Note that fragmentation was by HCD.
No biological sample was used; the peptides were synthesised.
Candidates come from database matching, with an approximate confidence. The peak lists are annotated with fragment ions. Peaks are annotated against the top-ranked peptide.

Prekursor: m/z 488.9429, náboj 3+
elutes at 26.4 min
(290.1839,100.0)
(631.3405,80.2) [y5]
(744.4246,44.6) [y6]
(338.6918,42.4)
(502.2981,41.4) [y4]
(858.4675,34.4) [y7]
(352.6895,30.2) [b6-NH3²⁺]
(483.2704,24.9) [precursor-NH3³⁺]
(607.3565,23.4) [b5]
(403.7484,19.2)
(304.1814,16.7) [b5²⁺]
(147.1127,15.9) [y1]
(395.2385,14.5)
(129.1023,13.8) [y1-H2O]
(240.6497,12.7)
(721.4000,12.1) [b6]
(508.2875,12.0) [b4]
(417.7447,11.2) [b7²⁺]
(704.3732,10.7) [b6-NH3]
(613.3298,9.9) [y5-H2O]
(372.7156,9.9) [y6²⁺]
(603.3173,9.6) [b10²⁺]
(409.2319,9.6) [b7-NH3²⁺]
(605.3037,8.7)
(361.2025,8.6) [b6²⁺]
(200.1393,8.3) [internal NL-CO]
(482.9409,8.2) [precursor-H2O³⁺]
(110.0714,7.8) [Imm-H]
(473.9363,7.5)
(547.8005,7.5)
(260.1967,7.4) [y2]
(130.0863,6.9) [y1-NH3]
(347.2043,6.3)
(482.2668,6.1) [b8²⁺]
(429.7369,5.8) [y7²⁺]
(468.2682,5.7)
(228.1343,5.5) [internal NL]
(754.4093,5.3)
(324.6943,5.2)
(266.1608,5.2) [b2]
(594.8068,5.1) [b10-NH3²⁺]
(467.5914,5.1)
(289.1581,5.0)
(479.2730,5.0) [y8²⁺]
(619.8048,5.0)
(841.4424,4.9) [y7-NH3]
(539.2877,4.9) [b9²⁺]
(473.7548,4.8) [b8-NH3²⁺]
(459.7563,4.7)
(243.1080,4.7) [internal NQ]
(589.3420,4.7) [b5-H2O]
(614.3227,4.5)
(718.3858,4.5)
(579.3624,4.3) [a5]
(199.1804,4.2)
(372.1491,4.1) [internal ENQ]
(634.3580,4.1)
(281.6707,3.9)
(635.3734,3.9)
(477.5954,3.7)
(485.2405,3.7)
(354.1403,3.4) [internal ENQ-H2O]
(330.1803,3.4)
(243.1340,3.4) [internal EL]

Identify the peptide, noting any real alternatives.
1) HKELVNLENQIK 99%

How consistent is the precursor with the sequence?
Referenced to the computed m/z of 488.9438, the error is -1.9 ppm.